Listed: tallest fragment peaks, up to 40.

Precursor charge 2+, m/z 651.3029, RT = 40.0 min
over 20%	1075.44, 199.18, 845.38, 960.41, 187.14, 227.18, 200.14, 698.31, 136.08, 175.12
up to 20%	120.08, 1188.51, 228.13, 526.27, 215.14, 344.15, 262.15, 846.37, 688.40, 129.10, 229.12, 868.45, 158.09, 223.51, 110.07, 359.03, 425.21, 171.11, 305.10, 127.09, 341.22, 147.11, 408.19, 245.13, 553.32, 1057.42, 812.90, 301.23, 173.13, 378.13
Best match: LLDDFD(+57.02)TYSR (strong)
Modifications: carbamidomethylation on D6
Monoisotopic mass: 1300.5935 Da
Explained intensity: 75%
Cleavages seen: 9 of 9
Source protein: SHSP domain-containing protein (SMACR_05679, A0A8S8ZEY1)
Protein positions: 22-31
Organism: Sordaria macrospora
Observed mass: 1300.591 Da
Order taken from the database: none
Ions assigned: [(120.08, "imm. F"), (136.08, "imm. Y"), (158.09, "y1-NH3"), (175.12, "y1"), (199.18, "a2"), (227.18, "b2"), (229.12, "int(LD)"), (245.13, "y2-NH3"), (262.15, "y2"), (344.15, "int(LDD)"), (378.13, "int(DDF)"), (408.19, "y3-NH3"), (425.21, "y3"), (526.27, "y4"), (698.31, "y5"), (845.38, "y6"), (960.41, "y7"), (1057.42, "y8-H2O"), (1075.44, "y8"), (1188.51, "y9")]

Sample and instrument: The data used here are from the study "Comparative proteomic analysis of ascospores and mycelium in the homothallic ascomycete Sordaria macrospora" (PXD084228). The biological material was derived from Sordaria macrospora. Sample conditions: genotype: wild type; medium: SWG medium. Proteins were subjected to digestion with trypsin. Peptides were fragmented with HCD and the spectra were recorded on Q Exactive HF.